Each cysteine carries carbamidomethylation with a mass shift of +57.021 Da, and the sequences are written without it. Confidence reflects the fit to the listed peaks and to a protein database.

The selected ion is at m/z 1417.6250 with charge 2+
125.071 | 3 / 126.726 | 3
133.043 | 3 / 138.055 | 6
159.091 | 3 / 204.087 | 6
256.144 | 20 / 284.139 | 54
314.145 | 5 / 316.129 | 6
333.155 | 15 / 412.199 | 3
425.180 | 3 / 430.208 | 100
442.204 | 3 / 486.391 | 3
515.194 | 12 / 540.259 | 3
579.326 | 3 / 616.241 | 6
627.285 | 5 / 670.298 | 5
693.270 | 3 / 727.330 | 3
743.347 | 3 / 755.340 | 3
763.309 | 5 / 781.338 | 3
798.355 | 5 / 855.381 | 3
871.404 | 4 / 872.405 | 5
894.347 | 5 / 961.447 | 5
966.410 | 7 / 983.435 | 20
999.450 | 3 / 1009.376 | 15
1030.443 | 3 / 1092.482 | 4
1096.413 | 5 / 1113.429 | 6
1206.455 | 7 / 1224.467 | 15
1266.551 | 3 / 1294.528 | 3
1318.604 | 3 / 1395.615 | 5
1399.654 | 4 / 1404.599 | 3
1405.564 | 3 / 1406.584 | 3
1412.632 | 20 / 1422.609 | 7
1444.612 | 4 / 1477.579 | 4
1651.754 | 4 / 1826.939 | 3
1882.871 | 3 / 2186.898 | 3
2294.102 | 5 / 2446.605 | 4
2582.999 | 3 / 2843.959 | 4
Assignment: VVPGCAETFMDSQPMQGQQQGQPWQ
Confidence: very likely
Not ruled out: none found
Modifications: only the fixed ones; Calculated monoisotopic mass: 2833.2258 Da; Mass error: +3.4 ppm; Share of listed intensity explained: 45%; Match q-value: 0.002; Residues the ladder does not order: V1-F9, D11-S12, P14-Q18, Q20-Q22, W24-Q25
Peaks accounted for:
133.04,Imm-C(cam)
159.09,Imm-W
314.15,int. QGQ
316.13,y2-17
333.16,y2
412.20,y3-18
430.21,y3
442.20,int. QGQQ
515.19,int. PGCAE
540.26,y4-18
616.24,int. PGCAET
670.30,int. PMQGQQ
743.35,y6
871.40,y7
961.45,b9
1092.48,b10
1266.55,a12
1294.53,b12
1395.62,y12-17
1404.60,b13-18
1405.56,b13-17
1412.63,y12
1422.61,b13

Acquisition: The sample: organism: Brassica napus; material: rapeseed protein isolate; extract: alkaline extraction, acid precipitation, soluble at pH 7.2, ultrafiltration 3 kDa. The digest was prepared with trypsin. MS instrument: Orbitrap Exploris 480 | fragmentation: HCD.